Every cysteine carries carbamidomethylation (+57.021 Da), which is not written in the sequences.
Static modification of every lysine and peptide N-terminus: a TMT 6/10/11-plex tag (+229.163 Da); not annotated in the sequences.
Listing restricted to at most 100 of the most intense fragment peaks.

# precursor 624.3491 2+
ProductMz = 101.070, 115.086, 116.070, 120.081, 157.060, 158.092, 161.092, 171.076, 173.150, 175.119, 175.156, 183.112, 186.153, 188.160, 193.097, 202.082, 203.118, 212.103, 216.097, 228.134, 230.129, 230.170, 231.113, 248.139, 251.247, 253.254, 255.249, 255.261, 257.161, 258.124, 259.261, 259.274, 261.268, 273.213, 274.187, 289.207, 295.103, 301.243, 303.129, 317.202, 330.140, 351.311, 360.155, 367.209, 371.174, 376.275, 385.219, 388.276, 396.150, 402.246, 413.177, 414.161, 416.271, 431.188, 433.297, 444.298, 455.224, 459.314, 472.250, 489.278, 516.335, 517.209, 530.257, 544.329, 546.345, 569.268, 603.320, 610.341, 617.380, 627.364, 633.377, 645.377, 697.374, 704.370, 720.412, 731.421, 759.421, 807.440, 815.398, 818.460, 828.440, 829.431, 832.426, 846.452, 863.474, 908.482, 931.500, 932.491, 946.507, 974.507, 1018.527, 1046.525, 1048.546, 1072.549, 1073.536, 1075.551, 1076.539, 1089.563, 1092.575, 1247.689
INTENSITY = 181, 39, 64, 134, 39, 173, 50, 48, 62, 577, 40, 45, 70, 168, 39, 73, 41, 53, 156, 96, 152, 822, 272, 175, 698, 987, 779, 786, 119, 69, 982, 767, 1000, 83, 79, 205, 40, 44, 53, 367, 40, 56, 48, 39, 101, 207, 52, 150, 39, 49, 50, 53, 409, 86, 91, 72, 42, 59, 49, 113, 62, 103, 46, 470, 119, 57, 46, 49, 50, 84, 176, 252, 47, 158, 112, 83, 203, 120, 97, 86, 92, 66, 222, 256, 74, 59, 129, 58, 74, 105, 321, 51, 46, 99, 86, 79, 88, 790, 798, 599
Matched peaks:
* 175.119 = y1 +R
* 274.187 = y2 +V
* 402.246 = y3 +Q
* 489.278 = y4 +S
* 603.320 = y5 +N
* 704.370 = y6 +T
* 832.426 = y7 +Q
* 931.500 = y8 +V
* 317.202 = b1 +S
* 416.271 = b2 +V
* 544.329 = b3 +Q
* 645.377 = b4 +T
* 759.421 = b5 +N
* 846.452 = b6 +S
* 974.507 = b7 +Q
* 158.092 = y1-NH3
* 257.161 = y2-NH3
* 385.219 = y3-NH3
* 472.250 = y4-NH3
* 815.398 = y7-NH3
* 627.364 = b4-H2O
* 828.440 = b6-H2O
* 829.431 = b6-NH3
* 289.207 = a1
* 388.276 = a2
* 516.335 = a3
* 617.380 = a4
* 731.421 = a5
* 818.460 = a6
* 1247.689 = precursor
* 303.129 = TNS internal
* 330.140 = NSQ internal
* 431.188 = QTNS internal
* 101.070 = imm(Q)
* 230.170 = whole tag
Peptide call: SVQTNSQVR (confidence 0.99)
Modified residues: only the fixed ones
Formula: C48[13C]4H91N16[15N]O18
Calculated mass: 1246.6833 Da
Neutral mass: 1246.684 Da
Order not shown by the fragments: none

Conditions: This sample is of Mytilus galloprovincialis origin. Proteins were cut into peptides with trypsin. MS instrument: LTQ Orbitrap Elite.